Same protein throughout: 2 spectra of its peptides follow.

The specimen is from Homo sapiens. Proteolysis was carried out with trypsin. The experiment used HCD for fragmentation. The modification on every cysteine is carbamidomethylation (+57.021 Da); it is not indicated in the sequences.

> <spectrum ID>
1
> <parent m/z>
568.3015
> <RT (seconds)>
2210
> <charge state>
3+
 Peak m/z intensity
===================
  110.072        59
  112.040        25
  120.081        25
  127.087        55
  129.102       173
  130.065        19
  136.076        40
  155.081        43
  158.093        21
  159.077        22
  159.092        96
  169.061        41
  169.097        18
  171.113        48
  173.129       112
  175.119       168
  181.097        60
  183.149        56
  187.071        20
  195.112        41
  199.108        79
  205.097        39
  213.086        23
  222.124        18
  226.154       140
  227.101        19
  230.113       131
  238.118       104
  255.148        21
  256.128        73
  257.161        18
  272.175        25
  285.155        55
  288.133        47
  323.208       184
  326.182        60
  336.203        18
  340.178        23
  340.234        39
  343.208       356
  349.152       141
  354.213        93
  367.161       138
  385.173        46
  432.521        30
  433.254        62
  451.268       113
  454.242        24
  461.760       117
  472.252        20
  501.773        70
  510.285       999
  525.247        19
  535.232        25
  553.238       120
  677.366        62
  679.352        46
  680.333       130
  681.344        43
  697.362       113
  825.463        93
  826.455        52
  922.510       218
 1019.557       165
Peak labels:
175.119 y1 +R
343.208 y3 +PA
472.252 y4 +E
285.155 y5(2+) +P
697.362 y6 +Q
825.463 y7 +K
922.510 y8 +P
461.760 y8(2+)
1019.557 y9 +P
510.285 y9(2+)
187.071 b2 +(ac)-SG
385.173 b4 +PT
158.093 y1-NH3
326.182 y3-NH3
454.242 y4-H2O
679.352 y6-H2O
680.333 y6-NH3
340.178 y6-H2O(2+)
501.773 y9-NH3(2+)
169.061 b2-H2O
367.161 b4-H2O
553.238 b5-H2O
159.077 a2
256.128 a3
127.087 internal-GP-CO
155.081 internal-GP
169.097 internal-PA
171.113 internal-PT-CO
181.097 internal-PT-H2O
195.112 internal-PP
199.108 internal-PT
226.154 internal-PK
227.101 internal-PE
257.161 internal-KQ
288.133 internal-TW
323.208 internal-PPK
354.213 internal-PKQ
451.268 internal-PPKQ
677.366 internal-PPKQPE
159.092 imm(W)
Best match: (ac)-SGPTWLPPKQPEPAR
ID confidence: 99%
Also possible: none

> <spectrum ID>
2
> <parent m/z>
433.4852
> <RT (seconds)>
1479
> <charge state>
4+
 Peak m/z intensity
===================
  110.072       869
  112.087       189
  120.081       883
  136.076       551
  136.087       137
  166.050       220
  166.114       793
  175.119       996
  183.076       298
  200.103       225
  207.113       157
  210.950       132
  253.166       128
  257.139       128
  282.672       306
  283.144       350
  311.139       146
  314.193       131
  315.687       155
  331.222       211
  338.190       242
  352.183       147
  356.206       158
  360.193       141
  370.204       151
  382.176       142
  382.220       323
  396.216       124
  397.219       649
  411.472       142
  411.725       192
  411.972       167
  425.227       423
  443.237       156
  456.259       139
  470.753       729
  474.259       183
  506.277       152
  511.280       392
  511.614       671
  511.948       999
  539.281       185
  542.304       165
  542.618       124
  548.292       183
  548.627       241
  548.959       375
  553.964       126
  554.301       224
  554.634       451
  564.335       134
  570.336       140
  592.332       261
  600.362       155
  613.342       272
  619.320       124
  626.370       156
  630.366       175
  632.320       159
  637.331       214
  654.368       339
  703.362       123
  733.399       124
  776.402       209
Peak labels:
175.119 y1 +R
331.222 y2 +R
166.114 y2(2+)
630.366 y5 +AVE
315.687 y5(2+)
397.219 y6(2+) +Y
470.753 y7(2+) +F
539.281 y8(2+) +H
511.280 y12(3+)
553.964 y13(3+) +Q
200.103 b2 +AQ
654.368 b6
396.216 b7(2+) +H
314.193 y2-NH3
443.237 y3-NH3
542.304 y4-NH3
613.342 y5-NH3
776.402 y6-NH3
183.076 b2-NH3
626.370 a6
283.144 internal-FY-CO
311.139 internal-FY
382.176 internal-FYA
456.259 internal-AVER
110.072 imm(H)
112.087 imm(R-NH3)
120.081 imm(F)
136.076 imm(Y)
511.614 y12(3+) M+1
511.948 y12(3+) M+2
554.301 y13(3+) M+1
Best match: AQLRGQHFYAVERR
ID confidence: 99%
Also possible: none

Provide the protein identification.
Thyroid receptor-interacting protein 6 (TRIP6, Q15654).

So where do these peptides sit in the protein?
SGPTWLPPKQPEPAR (2-16), AQLRGQHFYAVERR (312-325).

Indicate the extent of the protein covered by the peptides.
That is 29 of 476 residues, so 6%.